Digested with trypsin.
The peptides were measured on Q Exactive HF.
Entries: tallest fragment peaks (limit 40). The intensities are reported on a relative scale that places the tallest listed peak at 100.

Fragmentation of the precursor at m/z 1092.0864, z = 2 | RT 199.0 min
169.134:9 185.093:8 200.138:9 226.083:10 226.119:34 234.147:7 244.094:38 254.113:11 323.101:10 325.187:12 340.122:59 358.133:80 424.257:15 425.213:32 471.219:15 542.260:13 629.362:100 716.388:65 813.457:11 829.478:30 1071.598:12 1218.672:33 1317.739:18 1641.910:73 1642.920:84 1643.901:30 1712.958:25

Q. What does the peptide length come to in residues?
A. It contains 20 residues.

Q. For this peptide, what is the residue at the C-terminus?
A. Lysine, K.

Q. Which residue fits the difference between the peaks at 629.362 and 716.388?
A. Observed difference: 87.026. Matching residue: serine (S). Residue mass: 87.032.

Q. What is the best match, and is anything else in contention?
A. ENNIAPQVVFEILSPGNTLK (99%)

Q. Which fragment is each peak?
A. 629.362: y6+, 1642.920: y15+ isotope, 358.133: b3+, 1641.910: y15+, 716.388: y7+, 340.122: b3-H2O+, 244.094: b2+, 226.119: internal-PQ, 1218.672: y11+, 829.478: y8+, 1712.958: y16+, 1317.739: y12+, 424.257: internal-PQVV, 471.219: b4+, 542.260: b5+, 1071.598: y10+, 325.187: internal-PQV, 226.083: b2-H2O+, 185.093: internal-SP